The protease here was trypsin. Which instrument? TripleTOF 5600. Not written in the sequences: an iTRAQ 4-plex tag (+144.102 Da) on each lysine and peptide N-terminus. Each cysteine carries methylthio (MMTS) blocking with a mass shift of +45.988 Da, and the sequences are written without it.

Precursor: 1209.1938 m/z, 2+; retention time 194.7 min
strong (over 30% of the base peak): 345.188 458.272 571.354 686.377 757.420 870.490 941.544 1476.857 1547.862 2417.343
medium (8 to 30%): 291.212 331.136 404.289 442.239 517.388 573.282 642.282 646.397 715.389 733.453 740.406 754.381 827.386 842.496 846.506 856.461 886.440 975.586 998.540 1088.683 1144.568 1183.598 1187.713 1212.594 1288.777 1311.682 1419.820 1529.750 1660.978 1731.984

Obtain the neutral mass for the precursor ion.
The calculation (m/z − 1.00728) × 2 returns 2416.373 Da.

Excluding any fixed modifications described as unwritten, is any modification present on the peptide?
No, there is none to report.

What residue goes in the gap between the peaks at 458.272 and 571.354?
Subtraction gives 113.082, which matches the residue mass of leucine or isoleucine (L/I) (113.084).

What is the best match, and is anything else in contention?
AEILDAIAGMTVLELSELIK
Reliability: almost certain, 99%

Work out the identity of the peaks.
- 757.420: b6
- 686.377: b5
- 458.272: b3
- 870.490: b7
- 1547.862: y13
- 1476.857: y12
- 941.544: b8
- 345.188: b2
- 571.354: b4
- 975.586: y7
- 1731.984: y15
- 517.388: y3
- 1660.978: y14
- 733.453: y5
- 1187.713: y9
- 291.212: y1
- 1419.820: y11
- 1288.777: y10
- 1088.683: y8